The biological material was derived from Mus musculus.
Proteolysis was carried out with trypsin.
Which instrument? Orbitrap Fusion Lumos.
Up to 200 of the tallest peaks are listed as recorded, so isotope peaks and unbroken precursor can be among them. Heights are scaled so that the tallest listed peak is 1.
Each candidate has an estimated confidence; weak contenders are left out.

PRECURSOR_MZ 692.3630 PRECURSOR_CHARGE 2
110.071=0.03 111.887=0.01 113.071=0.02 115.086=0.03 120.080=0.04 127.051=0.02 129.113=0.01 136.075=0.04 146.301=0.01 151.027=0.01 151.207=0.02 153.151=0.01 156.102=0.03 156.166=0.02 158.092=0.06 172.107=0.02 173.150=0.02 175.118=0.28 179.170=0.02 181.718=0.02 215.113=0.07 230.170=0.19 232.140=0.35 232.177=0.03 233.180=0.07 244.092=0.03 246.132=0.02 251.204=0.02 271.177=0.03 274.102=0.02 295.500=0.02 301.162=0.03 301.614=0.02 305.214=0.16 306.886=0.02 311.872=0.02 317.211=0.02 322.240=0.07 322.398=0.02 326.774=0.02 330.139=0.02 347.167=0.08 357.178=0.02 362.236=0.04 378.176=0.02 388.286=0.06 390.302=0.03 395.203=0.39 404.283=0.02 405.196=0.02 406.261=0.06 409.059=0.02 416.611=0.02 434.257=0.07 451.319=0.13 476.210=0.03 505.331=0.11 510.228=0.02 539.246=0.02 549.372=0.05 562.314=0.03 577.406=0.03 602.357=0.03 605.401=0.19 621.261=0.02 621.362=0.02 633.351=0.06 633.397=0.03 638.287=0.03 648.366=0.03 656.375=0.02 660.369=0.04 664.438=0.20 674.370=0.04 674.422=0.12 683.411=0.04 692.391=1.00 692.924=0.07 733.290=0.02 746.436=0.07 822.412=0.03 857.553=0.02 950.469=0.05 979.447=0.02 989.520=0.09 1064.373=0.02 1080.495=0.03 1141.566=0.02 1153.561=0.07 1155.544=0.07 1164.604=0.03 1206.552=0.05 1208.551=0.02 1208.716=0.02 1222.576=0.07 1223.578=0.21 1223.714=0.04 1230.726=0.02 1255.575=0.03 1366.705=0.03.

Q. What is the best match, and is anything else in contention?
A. [TMTpro]-EQALQDYGR (99%)

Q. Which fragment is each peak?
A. 395.203: y3, 232.140: y2, 175.118: y1, 305.214: whole tag, 989.520: b6, 434.257: b1, 746.436: b4, 215.113: y2-NH3, 406.261: a1, 633.351: b3, 158.092: y1-NH3, 950.469: y8, 136.075: imm(Y), 562.314: b2, 638.287: y5, 822.412: y7, 621.261: y5-NH3, 510.228: y4, 378.176: y3-NH3, 357.178: internal LQD, 129.113: imm(R)

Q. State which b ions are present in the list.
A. b1, b2, b3, b4 and b6.

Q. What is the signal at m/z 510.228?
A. The signal at m/z 510.228 corresponds to y4, namely the last 4 residues (DYGR), charge 1+.

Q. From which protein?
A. Bridging integrator 3 (Bin3, Q9JI08), residues 129 to 137.

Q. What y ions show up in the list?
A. y1, y2, y3, y4, y5, y7 and y8.